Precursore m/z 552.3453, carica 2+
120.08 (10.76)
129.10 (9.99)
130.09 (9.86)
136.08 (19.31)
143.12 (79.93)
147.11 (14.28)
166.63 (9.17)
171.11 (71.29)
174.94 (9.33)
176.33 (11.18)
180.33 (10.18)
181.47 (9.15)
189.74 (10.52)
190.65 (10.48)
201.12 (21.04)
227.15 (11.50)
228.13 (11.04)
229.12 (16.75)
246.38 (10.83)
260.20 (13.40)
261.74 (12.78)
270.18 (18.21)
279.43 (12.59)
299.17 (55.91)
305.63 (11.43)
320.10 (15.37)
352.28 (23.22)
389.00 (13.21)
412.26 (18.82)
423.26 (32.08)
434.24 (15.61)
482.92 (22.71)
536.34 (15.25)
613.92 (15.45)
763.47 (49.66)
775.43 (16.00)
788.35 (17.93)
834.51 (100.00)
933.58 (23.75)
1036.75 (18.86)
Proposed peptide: GLVANLLYLK - 99%
Precursor mass error: +0.9 ppm
Intensity explained: 62%
Cleavages seen: 7 of 9
Source protein: Hydrolase (THSYN_20705, A0A2K8UC95)
Taxon: Candidatus Thiodictyon
Observed mass: 1102.676 Da
Ion assignments: 129.10 = y1-H2O | 130.09 = y1-NH3 | 136.08 = Imm-Y | 143.12 = a2 | 147.11 = y1 | 171.11 = b2 | 228.13 = NL internal | 260.20 = y2 | 270.18 = b3 | 299.17 = ANL internal | 412.26 = ANLL internal | 423.26 = y3 | 536.34 = y4 | 763.47 = y6 | 834.51 = y7 | 933.58 = y8

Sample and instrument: The biological source of the sample is Candidatus Thiodictyon syntrophicum str. Cad16. The sample: strain: Cad16T; genome: GCA_002813775.1; material: cells from in situ dialysis bag culture; medium: autotrophic Pfennig's medium II; setting: Lake Cadagno chemocline, in situ. Digested with trypsin. How were the spectra acquired? On Q Exactive, using HCD.